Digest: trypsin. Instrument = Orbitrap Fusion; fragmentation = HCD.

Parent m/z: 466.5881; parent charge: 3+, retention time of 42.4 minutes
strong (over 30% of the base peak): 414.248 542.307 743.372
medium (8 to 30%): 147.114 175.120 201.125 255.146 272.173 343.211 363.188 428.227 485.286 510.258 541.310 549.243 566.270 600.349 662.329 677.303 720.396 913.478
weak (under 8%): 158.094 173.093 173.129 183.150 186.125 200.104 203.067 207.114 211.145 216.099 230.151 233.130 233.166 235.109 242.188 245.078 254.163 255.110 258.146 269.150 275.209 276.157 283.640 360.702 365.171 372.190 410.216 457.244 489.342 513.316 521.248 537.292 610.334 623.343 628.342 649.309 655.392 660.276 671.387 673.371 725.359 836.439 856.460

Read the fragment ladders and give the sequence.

Precursor m/z 466.5881 at 3+ works out to 1396.742 Da neutral mass.

y series | from C-terminus | start H2O + H+ (19.018):
y1 175.120: +156.102 = R
y2 272.173: +97.053 = P
y3 343.211: +71.038 = A
y4 414.248: +71.037 = A
y5 485.286: +71.038 = A
y6 542.307: +57.021 = G
y7 655.392: +113.085 = L/I
From the last y ion to the whole peptide (MH+): 742.36 = unidentified residues

b series | from N-terminus | start H+ (1.007):
b2 254.163: +253.156 = a gap that may be P + R (this step gives no order)
b4 428.227: +174.064 = a gap that may be A + C, or S + S (this step gives no order)
b5 541.310: +113.083 = L/I
b6 628.342: +87.032 = S
b7 743.372: +115.030 = D
b8 856.460: +113.088 = L/I
b9 913.478: +57.018 = G

Sequence with mass gaps: [gap 253.156][gap 174.064]LSDLGAAAPR. Leu and Ile weigh the same, so both are written L.

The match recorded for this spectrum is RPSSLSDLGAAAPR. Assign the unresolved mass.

253.156 Da is RP, whose residues add up to 253.154.
174.064 Da is SS, whose residues add up to 174.064.
Its calculated mass is 1396.742 Da, and the precursor gives 1396.742.

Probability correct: 99%
Matched peaks: y1-17 = 158.094 | int(SL-28) = 173.129 | y1 = 175.120 | int(GAA) = 200.104 | int(SL) = 201.125 | int(SD) = 203.067 | b2 = 254.163 | y2-17 = 255.146 | y2 = 272.173 | y3 = 343.211 | b7-18^2 = 363.188 | b7^2 = 372.190 | b4-18 = 410.216 | y4 = 414.248 | b4 = 428.227 | b9^2 = 457.244 | y5 = 485.286 | a5 = 513.316 | b5 = 541.310 | y6 = 542.307 | a6 = 600.349 | b6-18 = 610.334 | b6 = 628.342 | y7 = 655.392 | b7-18 = 725.359 | b7 = 743.372 | b8 = 856.460 | b9 = 913.478